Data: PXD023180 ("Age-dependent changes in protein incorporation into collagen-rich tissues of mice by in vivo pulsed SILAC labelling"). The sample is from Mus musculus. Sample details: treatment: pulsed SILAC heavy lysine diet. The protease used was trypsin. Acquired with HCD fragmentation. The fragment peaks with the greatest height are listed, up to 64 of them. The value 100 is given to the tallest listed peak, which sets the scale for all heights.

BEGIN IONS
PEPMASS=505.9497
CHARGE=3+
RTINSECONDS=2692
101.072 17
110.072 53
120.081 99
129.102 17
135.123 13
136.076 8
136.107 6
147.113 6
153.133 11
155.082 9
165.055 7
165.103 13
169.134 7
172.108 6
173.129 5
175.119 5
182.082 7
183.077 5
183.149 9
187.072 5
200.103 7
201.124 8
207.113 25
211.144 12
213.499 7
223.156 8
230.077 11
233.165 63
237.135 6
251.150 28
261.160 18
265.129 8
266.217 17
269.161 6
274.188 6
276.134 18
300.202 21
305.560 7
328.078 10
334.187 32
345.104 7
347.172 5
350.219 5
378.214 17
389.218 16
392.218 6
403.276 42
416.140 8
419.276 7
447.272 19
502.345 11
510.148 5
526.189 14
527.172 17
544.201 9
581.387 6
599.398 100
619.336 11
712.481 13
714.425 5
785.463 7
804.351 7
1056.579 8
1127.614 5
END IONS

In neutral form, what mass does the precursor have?
Neutral mass: 1514.827 Da; formula: (m/z − 1.00728) × 3.

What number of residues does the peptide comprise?
The peptide has 13 residues.

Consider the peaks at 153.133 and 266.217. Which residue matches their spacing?
The gap comes to 113.084. The residue that fits is leucine or isoleucine (L/I), residue mass 113.084.

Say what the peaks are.
y(1) 153.133, y(2) 266.217, y(3) 403.276, y(4) 502.345, y(5) 599.398, y(5)^2 300.202, y(6) 712.481, y(9) 1056.579, y(10) 1127.614, b(2) 261.160, b(3) 389.218, b(7) 804.351, y(1)-18 135.123, y(1)-17 136.107, y(11)-18^2 619.336, a(2) 233.165, int QA-28 172.108, int LP-28 183.149, int AD 187.072, int QA 200.103, int LP 211.144, int HL-28 223.156, int DN 230.077, int VH 237.135, int HL 251.150, int FQ 276.134, int PVH 334.187, int DND 345.104, int FQA 347.172, int VHL 350.219, int ADND 416.140, int LPVH 447.272, Q immonium 101.072, H immonium 110.072, F immonium 120.081

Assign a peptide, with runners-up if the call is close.
  LFQADNDLPVHLK[Label:13C(6)] | 99%